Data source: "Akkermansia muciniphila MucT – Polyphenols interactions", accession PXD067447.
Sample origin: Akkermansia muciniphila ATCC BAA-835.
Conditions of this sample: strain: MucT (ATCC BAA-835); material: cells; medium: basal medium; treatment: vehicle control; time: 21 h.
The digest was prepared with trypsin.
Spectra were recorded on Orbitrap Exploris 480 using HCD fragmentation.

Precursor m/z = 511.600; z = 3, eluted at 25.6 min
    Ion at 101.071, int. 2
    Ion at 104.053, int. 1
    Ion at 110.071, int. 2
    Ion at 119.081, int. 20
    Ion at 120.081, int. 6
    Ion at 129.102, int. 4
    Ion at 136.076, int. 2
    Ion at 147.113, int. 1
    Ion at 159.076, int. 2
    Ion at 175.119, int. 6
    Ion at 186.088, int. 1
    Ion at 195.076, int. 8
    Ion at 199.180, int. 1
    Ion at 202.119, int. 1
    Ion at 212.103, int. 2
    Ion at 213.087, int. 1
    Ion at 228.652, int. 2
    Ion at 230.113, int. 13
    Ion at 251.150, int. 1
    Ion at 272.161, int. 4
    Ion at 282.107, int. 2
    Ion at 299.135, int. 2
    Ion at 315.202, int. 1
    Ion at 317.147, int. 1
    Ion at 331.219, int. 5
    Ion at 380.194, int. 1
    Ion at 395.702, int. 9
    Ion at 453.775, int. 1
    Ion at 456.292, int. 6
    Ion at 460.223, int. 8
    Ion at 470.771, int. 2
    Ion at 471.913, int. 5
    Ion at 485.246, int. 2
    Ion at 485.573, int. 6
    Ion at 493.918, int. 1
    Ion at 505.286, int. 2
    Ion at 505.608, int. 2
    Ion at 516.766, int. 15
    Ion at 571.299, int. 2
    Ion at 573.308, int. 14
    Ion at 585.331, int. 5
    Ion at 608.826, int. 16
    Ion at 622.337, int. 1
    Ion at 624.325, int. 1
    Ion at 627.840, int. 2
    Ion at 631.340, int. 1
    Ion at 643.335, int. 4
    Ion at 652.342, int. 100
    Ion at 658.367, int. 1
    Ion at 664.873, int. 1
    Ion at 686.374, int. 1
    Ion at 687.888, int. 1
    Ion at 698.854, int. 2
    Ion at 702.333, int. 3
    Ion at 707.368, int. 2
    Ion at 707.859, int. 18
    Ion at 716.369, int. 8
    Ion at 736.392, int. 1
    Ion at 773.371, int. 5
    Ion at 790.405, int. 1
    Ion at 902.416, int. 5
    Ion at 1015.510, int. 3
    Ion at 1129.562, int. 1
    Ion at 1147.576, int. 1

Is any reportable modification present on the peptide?
No reportable modification.

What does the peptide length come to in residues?
13 residues.

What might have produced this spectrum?
TQSALLEAMQERR
Estimated confidence: firm, 99%

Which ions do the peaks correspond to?
Q immonium	101.071
M immonium	104.053
int. SA	159.076
y(1)	175.119
a(2)	202.119
b(2)-18	212.103
b(2)-17	213.087
b(2)	230.113
int. SAL	272.161
b(3)-18	299.135
b(3)	317.147
y(2)	331.219
y(6)(2+)	395.702
y(7)(2+)	460.223
y(8)(2+)	516.766
y(4)-17	571.299
y(9)(2+)	573.308
y(10)(2+)	608.826
y(11)-18(2+)	643.335
y(11)(2+)	652.342
y(5)-17	702.333
y(12)-18(2+)	707.368
y(12)-17(2+)	707.859
y(12)(2+)	716.369
y(6)-17	773.371
y(6)	790.405
y(7)-17	902.416